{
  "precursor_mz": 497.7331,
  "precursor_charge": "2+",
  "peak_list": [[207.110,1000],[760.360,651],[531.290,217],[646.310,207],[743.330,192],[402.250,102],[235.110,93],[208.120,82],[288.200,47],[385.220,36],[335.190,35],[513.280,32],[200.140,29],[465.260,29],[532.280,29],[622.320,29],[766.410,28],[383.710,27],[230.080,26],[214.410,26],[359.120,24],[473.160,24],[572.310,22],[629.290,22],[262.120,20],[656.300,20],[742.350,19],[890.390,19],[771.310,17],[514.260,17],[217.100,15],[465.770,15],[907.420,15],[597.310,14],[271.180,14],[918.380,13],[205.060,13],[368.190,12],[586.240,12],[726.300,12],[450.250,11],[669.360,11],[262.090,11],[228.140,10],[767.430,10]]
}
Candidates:
- SFNDENLR (confidence 0.99)
Elemental formula: C41H63N13O16; Error: +0.1 ppm; Bonds covered: 6 of 7; Precursor neutral mass: 993.452 Da; Peptide ends: one end was not made by the enzyme; Stretches of unproven order: L7-R8
Annotation: a2 = 207.11, b2-H2O = 217.10, int. ND = 230.08, b2 = 235.11, int. FN = 262.12, y2-NH3 = 271.18, y2 = 288.20, int. NDE = 359.12, y3-NH3 = 385.22, y3 = 402.25, int. NDEN = 473.16, y4-H2O = 513.28, y4-NH3 = 514.26, y4 = 531.29, y5-NH3 = 629.29, y5 = 646.31, y6-H2O = 742.35, y6-NH3 = 743.33, y6 = 760.36, y7-NH3 = 890.39, y7 = 907.42

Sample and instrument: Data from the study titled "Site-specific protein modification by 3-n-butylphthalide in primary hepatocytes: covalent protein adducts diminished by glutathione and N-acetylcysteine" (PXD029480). organism=Rattus norvegicus. The digesting enzyme was trypsin. Note that the instrument was Q Exactive HF-X.